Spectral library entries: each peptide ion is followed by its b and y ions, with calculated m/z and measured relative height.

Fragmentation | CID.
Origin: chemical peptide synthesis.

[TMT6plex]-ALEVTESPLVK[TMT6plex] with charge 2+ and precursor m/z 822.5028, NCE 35
> 301.207 200 (b1)
> 376.276 530 (y1)
> 386.760 50 (y5++)
> 414.291 220 (b2)
> 475.344 230 (y2)
> 543.334 860 (b3)
> 588.428 50 (y3)
> 642.402 530 (b4)
> 685.481 1000 (y4)
> 743.450 380 (b5)
> 772.513 780 (y5)
> 872.493 630 (b6)
> 901.556 290 (y6)
> 959.525 800 (b7)
> 1002.603 780 (y7)
> 1056.578 20 (b8)
> 1101.672 490 (y8)
> 1169.661 260 (b9)
> 1230.714 250 (y9)
> 1268.730 320 (b10)
> 1343.798 210 (y10)

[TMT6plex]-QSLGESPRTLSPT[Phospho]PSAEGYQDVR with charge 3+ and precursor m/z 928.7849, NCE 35
> 274.187 100 (y2)
> 358.229 40 (b1)
> 445.261 20 (b2)
> 469.222 10 (y8++)
> 517.273 20 (y4)
> 542.801 40 (b8++)
> 558.345 50 (b3)
> 561.265 20 (y10++)
> 593.325 40 (b9++)
> 615.366 20 (b4)
> 649.867 50 (b10++)
> 680.336 20 (y5)
> 693.383 250 (b11++)
> 700.298 20 (y12++)
> 737.358 110 (y6)
> 741.909 70 (b12++)
> 744.409 160 (b5)
> 800.356 20 (y14++)
> 831.441 80 (b6)
> 832.416 130 (b13++)
> 850.880 50 (y15++)
> 866.400 100 (y7)
> 880.943 230 (b14++)
> 937.437 50 (y8)
> 959.977 20 (b16++)
> 977.457 20 (y17++)
> 1020.973 50 (y18++)
> 1024.469 100 (y9)
> 1053.009 10 (b18++)
> 1084.595 20 (b8)
> 1085.494 20 (y19++)
> 1114.005 20 (y20++)
> 1121.522 1000 (y10)
> 1134.541 30 (b19++)
> 1170.547 30 (y21++)
> 1185.642 20 (b9)
> 1198.570 80 (b20++)
> 1214.063 20 (y22++)
> 1256.084 480 (b21++)
> 1298.727 20 (b10)
> 1302.536 40 (y11)
> 1305.618 50 (b22++)
> 1385.759 20 (b11)
> 1399.589 50 (y12)
> 1482.811 20 (b12)
> 1486.621 10 (y13)
> 1663.825 20 (b13)
> 1700.753 60 (y15)

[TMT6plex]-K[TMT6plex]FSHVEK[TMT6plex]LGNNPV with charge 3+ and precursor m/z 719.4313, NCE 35
> 215.139 77 (y2)
> 294.218 51 (b1++)
> 329.182 51 (y3)
> 367.752 51 (b2++)
> 411.268 128 (b3++)
> 443.225 51 (y4)
> 479.797 461 (b4++)
> 500.246 51 (y5)
> 529.332 436 (b5++)
> 587.428 77 (b1)
> 593.853 385 (b6++)
> 599.853 51 (y9++)
> 613.330 128 (y6)
> 668.383 103 (y10++)
> 711.899 128 (y11++)
> 734.497 51 (b2)
> 772.482 436 (b7++)
> 785.433 103 (y12++)
> 821.529 77 (b3)
> 829.024 128 (b8++)
> 857.535 154 (b9++)
> 914.556 231 (b10++)
> 958.587 77 (b4)
> 970.588 180 (y7)
> 971.578 1000 (b11++)
> 1057.656 51 (b5)
> 1099.631 180 (y8)
> 1186.698 26 (b6)
> 1198.699 77 (y9)

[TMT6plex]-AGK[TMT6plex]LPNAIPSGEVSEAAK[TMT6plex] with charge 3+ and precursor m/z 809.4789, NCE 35
> 358.229 20 (b2)
> 376.276 100 (y1)
> 414.789 50 (b4++)
> 447.313 90 (y2)
> 463.315 70 (b5++)
> 518.350 130 (y3)
> 520.337 150 (b6++)
> 555.855 570 (b7++)
> 602.325 210 (y10++)
> 612.397 1000 (b8++)
> 647.393 70 (y4)
> 658.867 10 (y11++)
> 660.924 20 (b9++)
> 704.440 60 (b10++)
> 715.487 30 (b3)
> 732.951 30 (b11++)
> 734.425 200 (y5)
> 751.407 90 (y13++)
> 797.472 90 (b12++)
> 828.571 60 (b4)
> 833.493 100 (y6)
> 847.006 80 (b13++)
> 890.522 60 (b14++)
> 955.043 60 (b15++)
> 962.536 20 (y7)
> 990.562 100 (b16++)
> 1019.557 50 (y8)
> 1026.080 80 (b17++)
> 1039.666 10 (b6)
> 1063.615 30 (y17++)
> 1106.589 40 (y9)
> 1110.703 40 (b7)
> 1203.642 680 (y10)
> 1223.788 230 (b8)
> 1316.726 20 (y11)
> 1387.763 20 (y12)
> 1598.859 10 (y14)

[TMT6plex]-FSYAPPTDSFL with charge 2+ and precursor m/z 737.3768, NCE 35
> 279.170 20 (y2)
> 366.202 10 (y3)
> 377.239 50 (b1)
> 464.271 20 (b2)
> 481.229 20 (y4)
> 627.334 100 (b3)
> 679.330 30 (y6)
> 698.371 1000 (b4)
> 776.383 850 (y7)
> 795.424 20 (b5)
> 847.420 80 (y8)
> 993.524 30 (b7)
> 1010.483 10 (y9)
> 1097.515 50 (y10)
> 1108.551 20 (b8)
> 1195.583 40 (b9)

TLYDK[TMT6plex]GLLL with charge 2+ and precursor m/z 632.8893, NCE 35
> 215.139 20 (b2)
> 245.186 110 (y2)
> 378.202 30 (b3)
> 415.292 30 (y4)
> 444.292 20 (y6++)
> 454.258 20 (b6++)
> 493.229 70 (b4)
> 510.800 430 (b7++)
> 525.823 390 (y7++)
> 567.342 1000 (b8++)
> 582.365 30 (y8++)
> 772.549 40 (y5)
> 850.487 100 (b5)
> 887.576 90 (y6)
> 907.509 40 (b6)
> 1020.593 320 (b7)
> 1050.640 50 (y7)

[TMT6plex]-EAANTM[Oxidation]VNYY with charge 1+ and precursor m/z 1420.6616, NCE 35
> 430.250 60 (b2)
> 501.287 120 (b3)
> 615.330 220 (b4)
> 716.378 320 (b5)
> 863.413 310 (b6)
> 962.481 460 (b7)
> 1062.456 30 (y9)
> 1076.524 440 (b8)
> 1239.588 1000 (b9)

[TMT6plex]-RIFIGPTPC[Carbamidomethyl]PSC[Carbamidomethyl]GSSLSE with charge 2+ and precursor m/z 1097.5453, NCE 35
> 386.271 120 (b1)
> 499.355 60 (b2)
> 522.241 20 (y5)
> 579.262 10 (y6)
> 636.360 50 (b9++)
> 646.424 230 (b3)
> 684.887 20 (b10++)
> 728.403 50 (b11++)
> 739.293 50 (y7)
> 759.508 650 (b4)
> 808.418 120 (b12++)
> 816.529 200 (b5)
> 826.325 20 (y8)
> 836.929 150 (b13++)
> 880.445 450 (b14++)
> 913.582 50 (b6)
> 923.378 990 (y9)
> 980.503 830 (b16++)
> 1014.630 670 (b7)
> 1024.019 840 (b17++)
> 1083.408 120 (y10)
> 1111.682 20 (b8)
> 1180.461 1000 (y11)
> 1271.713 320 (b9)
> 1281.509 40 (y12)
> 1368.766 20 (b10)
> 1378.561 140 (y13)
> 1435.583 600 (y14)
> 1455.798 90 (b11)
> 1548.667 80 (y15)
> 1615.829 30 (b12)
> 1672.850 20 (b13)
> 1695.735 30 (y16)
> 1759.882 30 (b14)
> 1808.819 30 (y17)
> 1846.914 10 (b15)

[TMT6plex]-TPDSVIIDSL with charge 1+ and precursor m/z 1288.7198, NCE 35
> 543.298 270 (b3)
> 630.330 80 (b4)
> 729.398 230 (b5)
> 842.482 360 (b6)
> 955.566 310 (b7)
> 958.509 110 (y9)
> 1070.593 1000 (b8)
> 1157.625 180 (b9)

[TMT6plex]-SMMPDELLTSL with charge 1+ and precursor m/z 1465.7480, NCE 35
> 448.243 80 (b2)
> 579.283 340 (b3)
> 791.363 640 (b5)
> 887.472 100 (y8)
> 920.406 480 (b6)
> 1018.513 50 (y9)
> 1033.490 710 (b7)
> 1146.574 1000 (b8)
> 1149.553 20 (y10)
> 1247.621 470 (b9)
> 1334.653 410 (b10)

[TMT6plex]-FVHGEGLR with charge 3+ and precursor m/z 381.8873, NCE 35
> 175.119 50 (y1)
> 288.203 10 (y2)
> 307.187 570 (b3++)
> 334.677 250 (y6++)
> 335.697 220 (b4++)
> 345.224 200 (y3)
> 377.239 50 (b1)
> 400.219 100 (b5++)
> 428.729 130 (b6++)
> 474.267 150 (y4)
> 476.307 910 (b2)
> 485.271 30 (b7++)
> 531.289 1000 (y5)
> 613.366 20 (b3)
> 668.347 20 (y6)

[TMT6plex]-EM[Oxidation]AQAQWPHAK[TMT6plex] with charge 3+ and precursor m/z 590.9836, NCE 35
> 292.690 400 (y3++)
> 341.216 600 (y4++)
> 376.276 250 (y1)
> 434.256 100 (y5++)
> 447.313 600 (y2)
> 506.248 50 (b2)
> 577.285 100 (b3)
> 584.372 150 (y3)
> 662.819 150 (b9++)
> 681.424 1000 (y4)
> 698.337 100 (b10++)
> 705.344 150 (b4)
> 706.869 50 (y10++)
> 776.381 150 (b5)
> 867.504 50 (y5)
> 904.440 400 (b6)
> 1090.519 250 (b7)

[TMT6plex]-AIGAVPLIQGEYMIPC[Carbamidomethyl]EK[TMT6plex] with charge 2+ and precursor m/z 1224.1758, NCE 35
> 376.276 50 (y1)
> 414.291 70 (b2)
> 471.313 140 (b3)
> 505.318 40 (y2)
> 542.350 390 (b4)
> 641.418 590 (b5)
> 665.349 30 (y3)
> 738.471 20 (b6)
> 762.402 1000 (y4)
> 851.555 80 (b7)
> 875.486 100 (y5)
> 903.970 30 (y13++)
> 953.504 10 (y14++)
> 964.639 180 (b8)
> 1006.526 90 (y6)
> 1017.534 20 (y16++)
> 1074.076 10 (y17++)
> 1092.698 120 (b9)
> 1149.719 30 (b10)
> 1169.590 110 (y7)
> 1278.762 60 (b11)
> 1298.632 30 (y8)
> 1355.654 180 (y9)
> 1441.825 40 (b12)
> 1483.712 90 (y10)
> 1572.866 170 (b13)
> 1596.796 60 (y11)
> 1685.950 380 (b14)
> 1709.880 10 (y12)
> 1806.933 550 (y13)
> 1906.002 30 (y14)
> 1977.039 10 (y15)

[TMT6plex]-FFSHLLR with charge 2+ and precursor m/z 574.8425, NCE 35
> 175.119 220 (y1)
> 269.677 10 (y4++)
> 288.203 80 (y2)
> 374.703 1000 (b4++)
> 377.239 270 (b1)
> 386.727 20 (y6++)
> 401.287 70 (y3)
> 431.245 810 (b5++)
> 487.787 310 (b6++)
> 524.307 220 (b2)
> 538.346 130 (y4)
> 611.339 300 (b3)
> 625.378 220 (y5)
> 748.398 590 (b4)
> 772.446 540 (y6)
> 861.482 560 (b5)
> 974.566 650 (b6)